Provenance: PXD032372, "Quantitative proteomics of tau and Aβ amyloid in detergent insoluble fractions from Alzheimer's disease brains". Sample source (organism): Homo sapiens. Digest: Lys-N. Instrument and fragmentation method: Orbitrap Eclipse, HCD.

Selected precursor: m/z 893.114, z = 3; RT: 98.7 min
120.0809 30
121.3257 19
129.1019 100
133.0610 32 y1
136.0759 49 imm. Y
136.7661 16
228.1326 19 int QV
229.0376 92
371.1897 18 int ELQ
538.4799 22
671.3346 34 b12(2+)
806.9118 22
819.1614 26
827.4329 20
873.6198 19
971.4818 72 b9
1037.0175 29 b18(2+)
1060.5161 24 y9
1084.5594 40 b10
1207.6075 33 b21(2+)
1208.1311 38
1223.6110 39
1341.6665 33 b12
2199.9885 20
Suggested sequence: KGQVLNSDELQELYEGLRLNNMN
Est. probability: 0.90
Chemical formula: C113H185N33O40S
Calculated monoisotopic mass: 2676.3177 Da
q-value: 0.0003
Species: Homo sapiens
Measured neutral mass: 2676.320 Da
Order taken from the database: K1-E9, Q11-E12, L13-Y14, E15-R18, L19-N21